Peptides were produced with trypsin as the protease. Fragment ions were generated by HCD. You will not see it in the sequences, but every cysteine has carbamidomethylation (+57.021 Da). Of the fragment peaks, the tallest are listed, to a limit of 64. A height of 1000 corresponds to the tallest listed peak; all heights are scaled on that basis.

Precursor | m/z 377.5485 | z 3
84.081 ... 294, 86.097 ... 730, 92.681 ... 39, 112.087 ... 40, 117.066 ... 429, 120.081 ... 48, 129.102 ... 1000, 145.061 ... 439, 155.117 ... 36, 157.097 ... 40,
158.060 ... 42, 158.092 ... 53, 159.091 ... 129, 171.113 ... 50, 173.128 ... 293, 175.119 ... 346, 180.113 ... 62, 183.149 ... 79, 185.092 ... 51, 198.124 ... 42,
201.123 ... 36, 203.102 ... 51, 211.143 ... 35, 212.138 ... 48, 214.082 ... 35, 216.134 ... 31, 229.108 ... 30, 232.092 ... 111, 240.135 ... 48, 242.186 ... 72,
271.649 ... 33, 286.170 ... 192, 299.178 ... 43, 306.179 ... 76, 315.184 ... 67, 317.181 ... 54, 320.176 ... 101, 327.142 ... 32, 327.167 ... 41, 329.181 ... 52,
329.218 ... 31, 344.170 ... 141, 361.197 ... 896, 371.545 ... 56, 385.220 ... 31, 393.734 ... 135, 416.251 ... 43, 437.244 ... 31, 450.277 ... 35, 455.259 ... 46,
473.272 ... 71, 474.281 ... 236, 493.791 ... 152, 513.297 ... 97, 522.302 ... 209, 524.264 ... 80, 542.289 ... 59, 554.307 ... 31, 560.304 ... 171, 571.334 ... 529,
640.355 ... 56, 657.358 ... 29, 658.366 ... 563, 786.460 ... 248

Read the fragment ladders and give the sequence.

The precursor m/z of 377.5485 at charge 3+ translates to a neutral mass of 1129.624 Da.

y series, reading in from the C-terminus, initial value water plus a proton (19.018):
y1 175.119: +156.101 = R
y2 361.197: +186.078 = W
y3 474.281: +113.084 = L/I
y4 571.334: +97.053 = P
y5 658.366: +87.032 = S
y6 786.460: +128.094 = K
MH+ - last y ion: 344.17 = an unresolved gap

Here is the b series, read from the N-terminus and starting from a proton (1.007):
b2 145.061: +144.054 = perhaps G + S (order unknown)
b3 232.092: +87.031 = S
b5 473.272: +241.180 = perhaps K + L/I (order unknown)
b6 560.304: +87.032 = S
b7 657.358: +97.054 = P
Going from the last b ion to the whole peptide (MH+ minus water): 455.26 = an unresolved gap

Between the cleavages of b 232.092 and y 786.460, by the precursor mass: 113.09 = L/I

Result: [gap 144.054]SLKSPLWR, incomplete where a mass is shown. Leu and Ile weigh the same, so both are written L.

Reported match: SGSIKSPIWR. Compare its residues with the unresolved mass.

SG accounts for the 144.054 gap (calc. 144.053).
Calculated mass 1129.624 Da; observed 1129.624 Da.

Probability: 0.99
Peaks accounted for:
  361.197 y2
  86.097 imm. L/I
  658.366 y5
  571.334 y4
  145.061 b2
  117.066 a2
  175.119 y1
  84.081 imm. K-NH3
  173.128 internal SI-CO
  786.460 y6
  474.281 y3
  522.302 y9 2+
  286.170 y4 2+
  560.304 b6
  493.791 y8 2+
  344.170 y2-NH3
  393.734 y6 2+
  159.091 imm. W
  232.092 b3
  320.176 b7-H2O 2+
  513.297 y9-H2O 2+
  183.149 internal PI-CO
  242.186 internal IK
  473.272 b5
  542.289 b6-H2O
  640.355 y5-H2O
  371.545 prec-H2O 3+
  158.092 y1-NH3
  329.181 b7 2+
  185.092 internal SP
  455.259 b5-H2O
  416.251 internal SIKS
  198.124 internal KS-H2O
  327.167 b4-H2O
  112.087 imm. R-NH3
  157.097 internal SP-CO
  201.123 internal SI
  214.082 b3-H2O
  450.277 y7 2+
  211.143 internal PI
  271.649 b6-H2O 2+
  329.218 internal SIK
  385.220 y6-NH3 2+
  554.307 y4-NH3
  216.134 internal KS
  657.358 b7